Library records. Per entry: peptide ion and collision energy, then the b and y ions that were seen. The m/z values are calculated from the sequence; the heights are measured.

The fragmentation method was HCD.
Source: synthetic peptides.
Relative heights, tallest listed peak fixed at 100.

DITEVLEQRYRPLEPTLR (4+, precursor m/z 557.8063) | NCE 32
[175.119,4] (y1)
[229.118,6] (b2)
[330.166,2] (b3)
[459.209,1] (b4)
[476.941,3] (y11+++)
[486.303,2] (y4)
[519.955,1] (y12+++)
[557.649,7] (y13+++)
[572.827,1] (y9++)
[590.672,13] (y14+++)
[624.317,1] (b10++)
[633.686,14] (y15+++)
[667.369,100] (y16+++)
[671.361,1] (b6)
[685.369,1] (b17+++)
[702.367,1] (b11++)
[705.064,1] (y17+++)
[714.907,1] (y11++)
[825.483,2] (y7)

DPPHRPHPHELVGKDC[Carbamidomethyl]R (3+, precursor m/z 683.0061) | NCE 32
[175.119,14] (y1)
[335.150,100] (y2)
[450.177,9] (y3)
[557.277,12] (y9++)
[600.786,14] (b10++)
[605.803,50] (y10++)
[635.293,30] (y5)
[734.361,26] (y6)
[799.421,46] (b14++)
[837.411,19] (b7)
[847.445,27] (y7)
[869.439,24] (y14++)
[917.966,54] (y15++)
[976.488,21] (y8)

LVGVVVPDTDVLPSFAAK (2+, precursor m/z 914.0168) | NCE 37
[147.113,4] (y1)
[213.160,41] (b2)
[218.150,5] (y2)
[270.181,55] (b3)
[289.187,9] (y3)
[369.250,54] (b4)
[436.255,9] (y4)
[468.318,23] (b5)
[523.287,4] (y5)
[567.386,1] (b6)
[620.340,100] (y6)
[630.827,1] (y12++)
[733.424,17] (y7)
[832.493,5] (y8)
[947.520,3] (y9)
[1048.567,4] (y10)
[1163.594,3] (y11)
[1260.647,23] (y12)
[1359.715,4] (y13)
[1458.784,1] (y14)

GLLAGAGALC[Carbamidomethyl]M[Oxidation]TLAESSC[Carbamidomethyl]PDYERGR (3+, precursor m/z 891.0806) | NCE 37
[171.113,80] (b2)
[175.119,26] (y1)
[232.140,30] (y2)
[284.197,94] (b3)
[340.677,18] (y5++)
[355.234,8] (b4)
[388.242,30] (y3)
[398.191,5] (y6++)
[412.255,7] (b5)
[446.717,9] (y7++)
[483.293,5] (b6)
[517.284,5] (y4)
[570.249,8] (y9++)
[613.765,25] (y10++)
[678.286,11] (y11++)
[680.347,100] (y5)
[713.804,22] (y12++)
[770.346,29] (y13++)
[820.870,26] (y14++)
[892.427,17] (y7)
[894.388,9] (y15++)
[974.403,8] (y16++)
[1094.975,12] (y19++)
[1159.004,7] (y21++)
[1226.522,9] (y10)
[1426.602,9] (y12)

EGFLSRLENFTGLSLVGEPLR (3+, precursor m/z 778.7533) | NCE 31
[175.119,7] (y1)
[187.071,4] (b2)
[334.140,8] (b3)
[335.698,1] (y6++)
[385.256,26] (y3)
[447.224,2] (b4)
[466.745,1] (b8++)
[514.298,13] (y4)
[523.767,6] (b9++)
[571.320,100] (y5)
[597.301,6] (b10++)
[647.825,9] (b11++)
[670.388,75] (y6)
[676.336,14] (b12++)
[690.357,3] (b6)
[732.878,5] (b13++)
[776.394,6] (b14++)
[783.472,27] (y7)
[803.441,4] (b7)
[870.504,45] (y8)
[882.470,4] (b16++)
[932.484,7] (b8)
[944.518,3] (y17++)
[983.588,5] (y9)
[1001.060,4] (y18++)
[1040.610,19] (y10)
[1046.526,10] (b9)
[1074.594,2] (y19++)
[1141.658,6] (y11)
[1193.595,7] (b10)
[1294.643,5] (b11)
[1351.664,10] (b12)
[1464.748,4] (b13)
[1551.780,2] (b14)

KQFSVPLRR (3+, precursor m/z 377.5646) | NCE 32
[175.119,75] (y1)
[257.161,4] (b2)
[271.182,46] (y4++)
[320.716,12] (y5++)
[331.220,3] (y2)
[364.232,25] (y6++)
[404.229,1] (b3)
[437.767,100] (y7++)
[444.304,3] (y3)
[491.261,3] (b4)
[501.796,86] (y8++)
[541.357,58] (y4)
[640.425,6] (y5)
[727.457,17] (y6)
[874.526,5] (y7)

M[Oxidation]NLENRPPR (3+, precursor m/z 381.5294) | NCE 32
[175.119,22] (y1)
[185.116,4] (y3++)
[262.086,6] (b2)
[263.166,7] (y4++)
[272.172,11] (y2)
[320.188,100] (y5++)
[369.224,51] (y3)
[375.170,2] (b3)
[384.709,89] (y6++)
[441.251,59] (y7++)
[498.273,43] (y8++)
[639.369,1] (y5)
[768.411,1] (y6)

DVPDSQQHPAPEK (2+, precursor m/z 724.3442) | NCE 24
[147.113,1] (y1)
[215.103,3] (b2)
[276.155,1] (y2)
[312.155,1] (b3)
[373.208,5] (y3)
[427.182,1] (b4)
[444.245,1] (y4)
[511.257,3] (y9++)
[514.214,1] (b5)
[541.298,6] (y5)
[568.770,1] (y10++)
[617.297,100] (y11++)
[666.831,6] (y12++)
[678.357,2] (y6)
[770.332,1] (b7)
[806.416,1] (y7)
[907.390,3] (b8)
[934.474,1] (y8)
[1004.443,1] (b9)
[1021.506,2] (y9)
[1075.480,2] (b10)
[1136.533,1] (y10)
[1233.586,7] (y11)
[1301.576,1] (b12)

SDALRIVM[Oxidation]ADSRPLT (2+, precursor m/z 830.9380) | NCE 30
[274.103,5] (b3)
[330.202,9] (y3)
[543.289,5] (b5)
[573.336,100] (y5)
[666.340,16] (b12++)
[729.909,54] (y13++)
[771.409,5] (b14++)
[906.435,3] (y8)
[1005.503,4] (y9)
[1088.541,38] (b10)

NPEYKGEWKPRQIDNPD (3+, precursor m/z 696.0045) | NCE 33
[134.045,2] (y1)
[212.103,11] (b2)
[231.098,100] (y2)
[341.146,11] (b3)
[345.140,4] (y3)
[504.209,4] (b4)
[757.381,3] (b12++)
[791.902,4] (y13++)
[813.923,5] (b13++)
[818.368,3] (b7)
[871.436,23] (b14++)
[873.434,4] (y14++)
[928.458,30] (b15++)
[954.464,11] (y8)

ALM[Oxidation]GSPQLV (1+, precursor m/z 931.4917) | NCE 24
[332.164,1] (b3)
[359.229,1] (y3)
[389.185,1] (b4)
[456.282,100] (y4)
[476.217,15] (b5)
[543.314,5] (y5)
[573.270,2] (b6)
[600.335,6] (y6)
[701.329,16] (b7)
[747.371,9] (y7)
[814.413,44] (b8)
[860.455,1] (y8)

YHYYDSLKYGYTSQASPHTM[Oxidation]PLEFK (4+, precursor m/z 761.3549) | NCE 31
[147.113,29] (y1)
[294.181,42] (y2)
[301.130,100] (b2)
[423.224,5] (y3)
[464.193,25] (b3)
[509.755,6] (y8++)
[558.281,8] (y9++)
[617.282,5] (b9++)
[633.361,16] (y5)
[637.316,4] (y11++)
[645.793,4] (b10++)
[701.345,4] (y12++)
[742.283,5] (b5)
[744.861,7] (y13++)
[767.712,4] (y20+++)
[795.385,8] (y14++)
[806.055,4] (y21+++)
[829.315,7] (b6)
[860.409,7] (y22+++)
[876.917,5] (y15++)
[881.444,10] (y7)
[905.427,15] (y16++)
[914.763,7] (y23+++)
[942.399,13] (b7)
[986.959,7] (y17++)
[1018.503,6] (y8)
[1051.007,5] (y18++)
[1115.555,9] (y9)
[1202.587,7] (y10)
[1290.579,4] (b10)

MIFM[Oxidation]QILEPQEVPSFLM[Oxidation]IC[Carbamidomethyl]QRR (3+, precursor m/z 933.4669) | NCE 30
[175.119,13] (y1)
[245.132,17] (b2)
[392.200,15] (b3)
[539.236,10] (b4)
[662.337,17] (y10++)
[667.294,13] (b5)
[711.871,6] (y11++)
[780.378,11] (b6)
[888.948,100] (y14++)
[893.462,6] (b7)
[953.469,28] (y15++)
[1010.011,76] (y16++)
[1066.553,30] (y17++)
[1130.583,21] (y18++)
[1204.100,6] (y19++)
[1277.634,8] (y20++)